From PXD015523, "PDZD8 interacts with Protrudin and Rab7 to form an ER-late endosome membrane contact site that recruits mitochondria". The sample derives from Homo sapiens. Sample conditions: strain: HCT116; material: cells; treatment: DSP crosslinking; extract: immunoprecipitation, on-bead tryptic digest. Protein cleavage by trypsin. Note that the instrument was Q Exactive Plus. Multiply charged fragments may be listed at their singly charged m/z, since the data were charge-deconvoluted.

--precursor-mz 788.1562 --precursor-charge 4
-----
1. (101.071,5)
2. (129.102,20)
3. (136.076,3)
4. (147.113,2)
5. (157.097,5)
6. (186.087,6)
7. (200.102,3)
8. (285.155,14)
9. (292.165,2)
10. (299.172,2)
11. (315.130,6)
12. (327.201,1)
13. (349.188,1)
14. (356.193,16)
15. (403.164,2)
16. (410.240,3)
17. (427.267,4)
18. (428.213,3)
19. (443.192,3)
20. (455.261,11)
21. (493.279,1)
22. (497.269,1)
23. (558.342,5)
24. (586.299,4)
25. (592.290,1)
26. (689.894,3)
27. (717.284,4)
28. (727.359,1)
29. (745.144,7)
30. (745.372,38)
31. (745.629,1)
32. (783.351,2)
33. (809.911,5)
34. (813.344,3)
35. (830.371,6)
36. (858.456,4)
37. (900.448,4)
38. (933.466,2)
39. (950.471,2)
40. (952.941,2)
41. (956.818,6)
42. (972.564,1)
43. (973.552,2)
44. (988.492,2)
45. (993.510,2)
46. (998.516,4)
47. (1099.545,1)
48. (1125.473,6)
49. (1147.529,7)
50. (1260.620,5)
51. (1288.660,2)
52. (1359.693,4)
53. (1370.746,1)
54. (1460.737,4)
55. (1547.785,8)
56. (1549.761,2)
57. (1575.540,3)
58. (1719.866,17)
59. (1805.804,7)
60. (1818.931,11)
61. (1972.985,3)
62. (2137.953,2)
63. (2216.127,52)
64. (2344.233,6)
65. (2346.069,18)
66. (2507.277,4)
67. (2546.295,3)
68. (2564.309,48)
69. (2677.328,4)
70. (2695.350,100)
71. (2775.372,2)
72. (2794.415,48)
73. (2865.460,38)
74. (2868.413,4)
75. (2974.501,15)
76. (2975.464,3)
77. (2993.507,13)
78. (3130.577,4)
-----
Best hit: GVQAVMGYKPGSGVVTASTASSENGAGKPWKK - 99%
Elemental formula: C137H221N39O44S
Calculated mass: 3148.5975 Da
Share of listed intensity explained: 71%
Backbone bonds with an ion: 18 of 31
Protein's organism: Homo sapiens
Neutral mass: 3148.596 Da
Order taken from the database: G1-V2, P10-V14, S21-E23, N24-K28, P29-K31
Marked peaks: [(101.071, "Q immonium"), (129.102, "a2"), (136.076, "Y immonium"), (147.113, "y1"), (157.097, "b2"), (186.087, "internal GAG"), (200.102, "internal QA"), (285.155, "b3"), (292.165, "internal YK"), (299.172, "internal VQA"), (349.188, "internal GYK"), (356.193, "b4"), (427.267, "a5"), (455.261, "b5"), (493.279, "y9++"), (497.269, "internal PGSGVV"), (558.342, "y4"), (586.299, "b6"), (809.911, "y16++"), (998.516, "y30+++"), (1288.660, "y12"), (1359.693, "y13"), (1460.737, "y14"), (1547.785, "y15"), (1719.866, "y17"), (1818.931, "y18"), (2216.127, "y23"), (2344.233, "y24"), (2507.277, "y25"), (2546.295, "y26-H2O"), (2564.309, "y26"), (2677.328, "y27-H2O"), (2695.350, "y27"), (2794.415, "y28"), (2865.460, "y29"), (2993.507, "y30")]